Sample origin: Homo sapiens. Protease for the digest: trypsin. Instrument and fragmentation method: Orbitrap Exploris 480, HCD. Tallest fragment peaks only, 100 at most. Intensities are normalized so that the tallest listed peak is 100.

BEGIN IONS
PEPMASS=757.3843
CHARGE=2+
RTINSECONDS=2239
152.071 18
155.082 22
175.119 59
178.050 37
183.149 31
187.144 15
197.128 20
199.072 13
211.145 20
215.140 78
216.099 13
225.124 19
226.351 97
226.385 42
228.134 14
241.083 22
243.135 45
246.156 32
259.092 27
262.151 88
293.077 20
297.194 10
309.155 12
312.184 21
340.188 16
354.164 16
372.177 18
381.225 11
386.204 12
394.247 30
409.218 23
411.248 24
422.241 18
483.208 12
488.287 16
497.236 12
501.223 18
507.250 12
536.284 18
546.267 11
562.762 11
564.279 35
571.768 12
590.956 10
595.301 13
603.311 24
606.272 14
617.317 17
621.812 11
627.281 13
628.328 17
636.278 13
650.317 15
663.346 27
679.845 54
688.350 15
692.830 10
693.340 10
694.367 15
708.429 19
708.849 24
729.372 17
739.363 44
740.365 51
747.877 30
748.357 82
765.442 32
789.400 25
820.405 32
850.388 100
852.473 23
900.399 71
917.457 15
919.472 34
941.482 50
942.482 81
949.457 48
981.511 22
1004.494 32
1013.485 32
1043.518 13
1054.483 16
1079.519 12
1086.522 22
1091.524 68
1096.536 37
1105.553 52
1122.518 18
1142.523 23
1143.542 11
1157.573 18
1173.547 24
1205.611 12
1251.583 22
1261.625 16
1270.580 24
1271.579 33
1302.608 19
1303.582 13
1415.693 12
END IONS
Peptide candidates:
  PGPGLSSQTAGAAGWR via the M+1 peak (fairly confident)
Molecular formula: C65H101N21O21; Intensity explained: 17%; Residues the ladder does not order: G11-W15
Assigned peaks: 1091.524 is y11; 175.119 is y1; 679.845 is y14++; 1004.494 is y10; 747.877 is parent-H2O++; 394.247 is a5; 789.400 is y8; 155.082 is b2; 422.241 is b5; 617.317 is y6; 1261.625 is y13; 688.350 is y7; 917.457 is y9; 386.204 is y8-H2O++; 1415.693 is y15; 309.155 is b4; 546.267 is y11++